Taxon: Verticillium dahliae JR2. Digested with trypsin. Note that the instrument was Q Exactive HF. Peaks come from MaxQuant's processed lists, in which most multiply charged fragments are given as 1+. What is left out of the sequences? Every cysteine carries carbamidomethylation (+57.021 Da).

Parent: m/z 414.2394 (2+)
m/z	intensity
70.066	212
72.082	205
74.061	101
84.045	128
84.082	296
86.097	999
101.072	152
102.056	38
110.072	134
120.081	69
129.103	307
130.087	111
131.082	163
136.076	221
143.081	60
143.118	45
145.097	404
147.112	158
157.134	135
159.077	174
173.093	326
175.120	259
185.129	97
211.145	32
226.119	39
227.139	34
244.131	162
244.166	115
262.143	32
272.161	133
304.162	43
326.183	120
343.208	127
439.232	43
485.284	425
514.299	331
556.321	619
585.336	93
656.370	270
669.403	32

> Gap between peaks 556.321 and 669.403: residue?
Measured gap 113.082 versus residue mass 113.084: a match to leucine or isoleucine (L/I).

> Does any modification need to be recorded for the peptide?
No modification to report.

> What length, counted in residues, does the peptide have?
9 amino acid residues.

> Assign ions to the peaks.
175.12 y1 +R
343.21 y3 +PA
485.28 y5 +AA
556.32 y6 +A
669.40 y7 +I
159.08 b2 +SA
272.16 b3 +I
326.18 y3-NH3
131.08 a2
244.17 a3
143.08 internal-AA
157.13 internal-AI-CO
185.13 internal-AI
70.07 imm(P)
86.10 imm(L/I)

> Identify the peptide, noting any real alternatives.
1. SAIAAAPAR [98%]

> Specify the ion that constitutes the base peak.
m/z 86.097: imm(L/I), the immonium ion of leucine or isoleucine.

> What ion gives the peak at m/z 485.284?
What appears at m/z 485.284 is y5, namely the last 5 residues (AAPAR), charge 1+.